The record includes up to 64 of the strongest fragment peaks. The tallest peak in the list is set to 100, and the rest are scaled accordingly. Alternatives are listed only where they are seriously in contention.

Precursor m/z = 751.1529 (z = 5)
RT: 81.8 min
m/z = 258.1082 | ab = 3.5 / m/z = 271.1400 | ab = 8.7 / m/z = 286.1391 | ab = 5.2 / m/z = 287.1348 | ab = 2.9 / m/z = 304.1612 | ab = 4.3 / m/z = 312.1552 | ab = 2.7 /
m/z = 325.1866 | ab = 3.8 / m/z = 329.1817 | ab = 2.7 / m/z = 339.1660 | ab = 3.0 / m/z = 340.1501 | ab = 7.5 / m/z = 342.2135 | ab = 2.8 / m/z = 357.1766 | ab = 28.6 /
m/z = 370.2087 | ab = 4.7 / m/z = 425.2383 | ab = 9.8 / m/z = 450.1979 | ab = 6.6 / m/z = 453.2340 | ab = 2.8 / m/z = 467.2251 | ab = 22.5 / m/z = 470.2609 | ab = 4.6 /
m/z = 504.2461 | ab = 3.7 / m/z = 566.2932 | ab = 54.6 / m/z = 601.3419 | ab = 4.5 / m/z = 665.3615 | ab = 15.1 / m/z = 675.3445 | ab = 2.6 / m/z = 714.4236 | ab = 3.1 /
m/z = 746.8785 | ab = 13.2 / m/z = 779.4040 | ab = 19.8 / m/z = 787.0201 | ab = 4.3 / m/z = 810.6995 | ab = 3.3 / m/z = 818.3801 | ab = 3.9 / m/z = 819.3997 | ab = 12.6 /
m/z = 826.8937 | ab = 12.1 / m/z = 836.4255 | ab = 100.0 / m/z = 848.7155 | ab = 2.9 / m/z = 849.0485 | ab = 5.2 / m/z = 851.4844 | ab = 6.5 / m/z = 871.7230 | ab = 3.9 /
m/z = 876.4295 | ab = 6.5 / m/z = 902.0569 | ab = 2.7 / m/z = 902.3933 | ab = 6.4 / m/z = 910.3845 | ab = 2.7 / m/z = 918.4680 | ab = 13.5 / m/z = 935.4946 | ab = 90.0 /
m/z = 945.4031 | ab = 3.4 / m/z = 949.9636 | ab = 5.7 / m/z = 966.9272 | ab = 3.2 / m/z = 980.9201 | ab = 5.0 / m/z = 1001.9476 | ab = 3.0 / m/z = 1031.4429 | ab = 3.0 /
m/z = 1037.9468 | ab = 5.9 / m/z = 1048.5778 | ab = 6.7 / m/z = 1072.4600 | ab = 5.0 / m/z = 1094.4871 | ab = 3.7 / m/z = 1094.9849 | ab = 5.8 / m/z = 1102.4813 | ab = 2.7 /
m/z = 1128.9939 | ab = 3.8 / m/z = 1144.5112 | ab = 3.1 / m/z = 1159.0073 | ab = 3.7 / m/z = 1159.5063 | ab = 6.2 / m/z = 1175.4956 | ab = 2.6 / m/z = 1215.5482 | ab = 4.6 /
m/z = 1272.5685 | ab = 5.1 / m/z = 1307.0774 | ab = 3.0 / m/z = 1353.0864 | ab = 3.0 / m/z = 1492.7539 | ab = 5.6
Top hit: LNELNDEQYHIMHQHQEQAANC[Carbamidomethyl]IVGNVVYER
Reliability: high
PTMs: carbamidomethylation on C22
Chemical formula: C159H243N49O53S2
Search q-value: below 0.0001
Protein: Glycogen debranching enzyme (agla, A0A8C4DB78)
Protein positions: 386-416
Species: Dicentrarchus labrax
What each peak is: {"258.11": "internal EQ", "271.14": "internal QAA", "287.13": "y2-17", "304.16": "y2", "329.18": "a3", "339.17": "b3-18", "340.15": "b3-17", "357.18": "b3", "370.21": "internal VGNV", "450.20": "y3-17", "453.23": "b4-17", "467.23": "y3", "470.26": "b4", "566.29": "y4", "665.36": "y5", "779.40": "y6", "787.02": "b19^3", "810.70": "b20^3", "819.40": "y7-17", "836.43": "y7", "848.72": "b21^3", "849.05": "b21^3 isotope", "902.06": "b22^3", "902.39": "b22^3 isotope", "918.47": "y8-17", "935.49": "y8", "1048.58": "y9", "1144.51": "b18^2", "1215.55": "b20^2", "1272.57": "b21^2"}

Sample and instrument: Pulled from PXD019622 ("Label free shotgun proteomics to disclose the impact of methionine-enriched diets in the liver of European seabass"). Sample from Dicentrarchus labrax. The sample: material: liver; time: 85 days of feeding. Digest: trypsin. Source instrument: Q Exactive.